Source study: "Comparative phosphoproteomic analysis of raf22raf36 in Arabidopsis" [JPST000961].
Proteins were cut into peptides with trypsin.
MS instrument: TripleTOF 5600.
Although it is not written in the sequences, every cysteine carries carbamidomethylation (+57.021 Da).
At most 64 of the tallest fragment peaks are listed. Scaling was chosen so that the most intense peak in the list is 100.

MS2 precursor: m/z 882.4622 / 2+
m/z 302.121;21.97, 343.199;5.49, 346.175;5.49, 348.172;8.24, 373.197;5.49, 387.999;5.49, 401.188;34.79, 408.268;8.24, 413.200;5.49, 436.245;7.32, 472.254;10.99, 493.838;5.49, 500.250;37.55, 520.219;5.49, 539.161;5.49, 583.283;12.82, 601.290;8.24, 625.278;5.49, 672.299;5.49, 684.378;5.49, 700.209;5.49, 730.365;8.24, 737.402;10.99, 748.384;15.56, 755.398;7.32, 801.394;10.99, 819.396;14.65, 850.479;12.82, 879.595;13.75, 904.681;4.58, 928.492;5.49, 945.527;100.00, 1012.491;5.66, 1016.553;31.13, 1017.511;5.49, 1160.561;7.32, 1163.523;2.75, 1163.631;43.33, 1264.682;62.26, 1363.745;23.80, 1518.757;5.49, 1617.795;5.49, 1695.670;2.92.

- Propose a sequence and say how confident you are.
  PGM[Oxidation]VVTFAPTGLTTEVK
Probability: 90%
Not ruled out: P[Oxidation]GMVVTFAPTGLTTEVK (10%)
The peaks do not settle the modification site.

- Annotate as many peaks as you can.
  302.121 b3
401.188 b4
500.250 b5
583.283 b6-H2O
601.290 b6
730.365 b7-H2O
748.384 b7
801.394 b8-H2O
819.396 b8
928.492 y9-NH3
945.527 y9
1016.553 y10
1017.511 b10
1163.631 y11
1264.682 y12
1363.745 y13
1518.757 b15
1617.795 b16

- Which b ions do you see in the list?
  b3, b4, b5, b6, b7, b8, b10, b15 and b16.